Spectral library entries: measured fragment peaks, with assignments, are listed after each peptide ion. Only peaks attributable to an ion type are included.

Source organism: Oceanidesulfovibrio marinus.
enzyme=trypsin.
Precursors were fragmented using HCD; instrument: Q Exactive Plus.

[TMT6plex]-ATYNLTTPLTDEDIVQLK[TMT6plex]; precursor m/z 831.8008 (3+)
376.275, 1000 [y1]
994.540, 713 [b7]
617.418, 709 [y3]
489.359, 693 [y2]
716.486, 588 [y4]
671.288, 518 [int PLTDED]
893.492, 294 [b6]
679.361, 281 [b4]
792.445, 253 [b5]
976.530, 219 [b7-H2O]
230.170, 175 [whole tag]
312.191, 168 [int TPL]
427.218, 167 [int PLTD]
183.149, 162 [int PL-CO]
461.151, 152 [int TDED]
211.144, 148 [int PL]
600.390, 127 [y3-NH3]
829.570, 124 [y5]
944.598, 110 [y6]
1204.676, 105 [b9]
875.481, 97 [b6-H2O]
565.317, 90 [b3]
556.261, 87 [int PLTDE]
301.207, 76 [b1]
360.103, 73 [int DED]
1188.668, 70 [y8]
1289.712, 68 [y9]
217.082, 68 [int TD]
402.254, 61 [b2]
1499.849, 59 [y11]
228.134, 59 [int NL]
599.408, 57 [y3-H2O]
1664.819, 52 [b13]
966.548, 52 [a7]
1073.644, 50 [y7]
750.428, 49 [y11++]
294.180, 48 [int TPL-H2O]
245.076, 47 [int DE]
P(correct): 99%

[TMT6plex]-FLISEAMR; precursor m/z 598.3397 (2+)
175.119, 1000 [y1]
230.170, 552 [whole tag]
377.196, 326 [y3]
120.081, 296 [immonium F]
890.520, 221 [b6]
490.322, 209 [b2]
377.237, 202 [b1]
819.477, 183 [b5]
158.092, 165 [y1-NH3]
603.406, 157 [b3]
289.133, 147 [y2-NH3]
104.053, 121 [immonium M]
706.354, 117 [y6]
690.438, 94 [b4]
349.243, 87 [a1]
593.270, 78 [y5]
102.055, 75 [immonium E]
360.169, 70 [y3-NH3]
112.087, 68 [immonium R-NH3]
589.331, 65 [parent-H2O++]
1021.557, 51 [b7]
801.470, 45 [b5-H2O]
P(correct): 99%